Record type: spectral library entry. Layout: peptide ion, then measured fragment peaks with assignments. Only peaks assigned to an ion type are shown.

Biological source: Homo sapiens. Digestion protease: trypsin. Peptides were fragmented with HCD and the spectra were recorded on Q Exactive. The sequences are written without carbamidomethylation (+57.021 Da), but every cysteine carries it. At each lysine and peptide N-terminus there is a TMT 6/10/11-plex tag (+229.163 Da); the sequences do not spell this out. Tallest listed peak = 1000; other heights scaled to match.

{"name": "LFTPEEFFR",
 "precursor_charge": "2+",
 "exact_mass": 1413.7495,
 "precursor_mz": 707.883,
 "ions": [[120.081, 524, "imm. F"], [158.092, 165, "y1-NH3"], [175.119, 722, "y1"], [227.103, 165, "internal-PE"], [230.170, 1000, "tag ion"], [305.161, 217, "y2-NH3"], [315.260, 305, "a1"], [343.254, 499, "b1"], [356.146, 201, "internal-PEE"], [469.256, 205, "y3"], [490.323, 335, "b2"], [563.374, 120, "a3"], [591.371, 578, "b3"], [598.299, 85, "y4"], [817.474, 285, "b5"], [824.396, 360, "y6"], [925.440, 144, "y7"], [946.511, 209, "b6"], [1072.512, 393, "y8"]]}
Probability: 99%

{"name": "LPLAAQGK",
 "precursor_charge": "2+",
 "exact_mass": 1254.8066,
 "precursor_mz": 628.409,
 "ions": [[183.149, 73, "internal-PL-CO"], [211.144, 59, "internal-PL"], [230.170, 1000, "tag ion"], [282.181, 61, "internal-PLA"], [315.259, 382, "a1"], [343.254, 433, "b1"], [376.276, 125, "y1"], [433.297, 172, "y2"], [457.287, 31, "y7^2"], [544.329, 40, "y3-NH3"], [553.391, 49, "b3"], [561.356, 111, "y3"], [624.427, 55, "b4"], [632.393, 136, "y4"], [695.464, 31, "b5"], [703.431, 145, "y5"], [816.512, 40, "y6"], [913.568, 449, "y7"]]}
Probability: 99%

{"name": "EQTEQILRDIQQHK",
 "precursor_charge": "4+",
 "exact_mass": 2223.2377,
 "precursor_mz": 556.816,
 "ions": [[230.170, 993, "tag ion"], [257.170, 268, "y2^2"], [312.687, 97, "y3-NH3^2"], [359.212, 175, "b1"], [376.275, 1000, "y1"], [487.272, 257, "b2"], [513.334, 438, "y2"], [552.560, 97, "p-NH3^4"], [570.306, 113, "b3-H2O"], [588.314, 178, "b3"], [624.366, 108, "y3-NH3"], [671.861, 633, "b9^2"], [717.360, 195, "b4"], [728.404, 145, "b10^2"], [754.451, 102, "y10^2"], [792.434, 292, "b11^2"], [845.420, 102, "b5"], [856.458, 129, "b12^2"]]}
Probability: 99%

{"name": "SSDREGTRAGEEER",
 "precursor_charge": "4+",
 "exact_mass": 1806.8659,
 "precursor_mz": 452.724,
 "ions": [[175.119, 1000, "y1"], [230.170, 531, "tag ion"], [304.162, 925, "y2"], [338.184, 237, "b4^2"], [404.235, 202, "b2"], [430.545, 667, "y11^3"], [431.213, 314, "b6^2"], [433.203, 172, "y3"], [459.231, 273, "b11^3"], [502.741, 556, "y9^2"], [519.260, 574, "b3"], [558.258, 257, "y10-H2O^2"], [562.247, 243, "y4"], [567.263, 177, "y10^2"], [567.763, 186, "y10^2 13C"], [619.268, 682, "y5"], [690.304, 284, "y6"]]}
Probability: 99%

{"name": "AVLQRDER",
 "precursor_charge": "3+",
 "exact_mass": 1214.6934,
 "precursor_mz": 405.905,
 "ions": [[158.092, 95, "y1-NH3"], [175.119, 554, "y1"], [230.170, 430, "tag ion"], [273.212, 116, "a1"], [287.135, 72, "y2-NH3"], [301.208, 420, "b1"], [304.162, 1000, "y2"], [372.281, 203, "a2"], [399.263, 85, "b5^2"], [400.276, 708, "b2"], [419.189, 123, "y3"], [456.777, 338, "b6^2"], [513.360, 191, "b3"], [558.263, 77, "y4-NH3"], [686.321, 139, "y5-NH3"], [799.409, 97, "y6-NH3"]]}
Probability: 99%